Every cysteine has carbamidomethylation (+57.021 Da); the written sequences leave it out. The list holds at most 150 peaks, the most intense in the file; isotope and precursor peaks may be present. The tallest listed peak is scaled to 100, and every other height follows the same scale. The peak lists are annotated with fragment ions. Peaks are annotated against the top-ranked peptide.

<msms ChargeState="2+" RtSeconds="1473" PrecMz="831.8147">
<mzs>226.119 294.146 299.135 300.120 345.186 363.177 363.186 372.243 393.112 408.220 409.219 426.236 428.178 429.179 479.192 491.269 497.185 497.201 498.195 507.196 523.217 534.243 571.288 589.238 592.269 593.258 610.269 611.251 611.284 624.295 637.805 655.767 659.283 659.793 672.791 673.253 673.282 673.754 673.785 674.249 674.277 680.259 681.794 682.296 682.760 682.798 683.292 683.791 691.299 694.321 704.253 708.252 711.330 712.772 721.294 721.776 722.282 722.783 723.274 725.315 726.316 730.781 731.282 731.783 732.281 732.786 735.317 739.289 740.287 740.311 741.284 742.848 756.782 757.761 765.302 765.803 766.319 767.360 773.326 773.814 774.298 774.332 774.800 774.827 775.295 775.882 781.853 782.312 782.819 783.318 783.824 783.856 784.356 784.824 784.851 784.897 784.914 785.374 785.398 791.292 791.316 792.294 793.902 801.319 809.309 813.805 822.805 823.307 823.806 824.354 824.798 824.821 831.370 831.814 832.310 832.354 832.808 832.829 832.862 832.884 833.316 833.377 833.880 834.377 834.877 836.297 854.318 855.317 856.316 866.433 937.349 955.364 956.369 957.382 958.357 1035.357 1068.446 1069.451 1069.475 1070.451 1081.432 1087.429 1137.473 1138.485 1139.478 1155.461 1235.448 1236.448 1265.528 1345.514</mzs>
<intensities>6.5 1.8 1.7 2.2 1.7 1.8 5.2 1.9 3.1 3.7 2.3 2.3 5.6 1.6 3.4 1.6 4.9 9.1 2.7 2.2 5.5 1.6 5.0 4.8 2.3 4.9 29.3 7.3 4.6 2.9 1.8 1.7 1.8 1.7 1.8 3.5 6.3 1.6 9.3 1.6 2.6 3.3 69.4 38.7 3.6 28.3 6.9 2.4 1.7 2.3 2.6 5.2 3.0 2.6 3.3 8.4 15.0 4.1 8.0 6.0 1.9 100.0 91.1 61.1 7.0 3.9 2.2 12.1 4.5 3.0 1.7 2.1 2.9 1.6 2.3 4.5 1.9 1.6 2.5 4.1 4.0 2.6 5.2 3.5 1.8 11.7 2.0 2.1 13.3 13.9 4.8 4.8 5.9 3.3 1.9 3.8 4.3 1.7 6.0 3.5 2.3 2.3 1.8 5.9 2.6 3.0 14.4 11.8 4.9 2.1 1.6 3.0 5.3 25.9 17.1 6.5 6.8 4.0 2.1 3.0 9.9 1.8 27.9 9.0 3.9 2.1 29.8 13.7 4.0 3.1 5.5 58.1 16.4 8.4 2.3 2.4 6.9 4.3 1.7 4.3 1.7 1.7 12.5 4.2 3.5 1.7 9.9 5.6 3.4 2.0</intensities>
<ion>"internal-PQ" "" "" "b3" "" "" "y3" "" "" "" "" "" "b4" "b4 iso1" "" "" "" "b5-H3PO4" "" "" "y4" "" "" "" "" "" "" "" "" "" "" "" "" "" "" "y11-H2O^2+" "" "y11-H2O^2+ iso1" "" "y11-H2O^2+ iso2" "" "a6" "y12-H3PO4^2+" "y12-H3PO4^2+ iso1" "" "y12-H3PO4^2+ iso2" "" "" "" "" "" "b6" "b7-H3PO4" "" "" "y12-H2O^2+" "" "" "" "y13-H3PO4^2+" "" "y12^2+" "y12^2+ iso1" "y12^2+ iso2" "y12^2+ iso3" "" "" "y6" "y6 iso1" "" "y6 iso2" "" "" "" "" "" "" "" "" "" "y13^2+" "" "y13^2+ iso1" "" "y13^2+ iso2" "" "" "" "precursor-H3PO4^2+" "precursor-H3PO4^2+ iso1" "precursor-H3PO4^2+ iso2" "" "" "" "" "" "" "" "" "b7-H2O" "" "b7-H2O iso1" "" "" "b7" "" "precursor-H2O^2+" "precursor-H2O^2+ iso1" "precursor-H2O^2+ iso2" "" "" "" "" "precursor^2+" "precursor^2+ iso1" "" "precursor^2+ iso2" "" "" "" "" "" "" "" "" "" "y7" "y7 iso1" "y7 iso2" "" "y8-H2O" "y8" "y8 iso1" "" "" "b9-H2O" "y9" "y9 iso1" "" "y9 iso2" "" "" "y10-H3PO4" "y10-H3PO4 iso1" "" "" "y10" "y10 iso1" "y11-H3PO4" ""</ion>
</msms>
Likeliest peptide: DSPQS(+79.97)LTDESCSEK
ID confidence: confident
Modified residues: phosphorylation on S5; Calculated monoisotopic mass: 1661.6128 Da; Species: Homo sapiens; Observed mass: 1661.615 Da; Residues the ladder does not order: E9-S10, S12-K14

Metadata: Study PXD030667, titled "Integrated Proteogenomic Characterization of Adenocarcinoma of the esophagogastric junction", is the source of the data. Sample source (organism): Homo sapiens. Proteins were subjected to digestion with trypsin. Recorded on autoflex.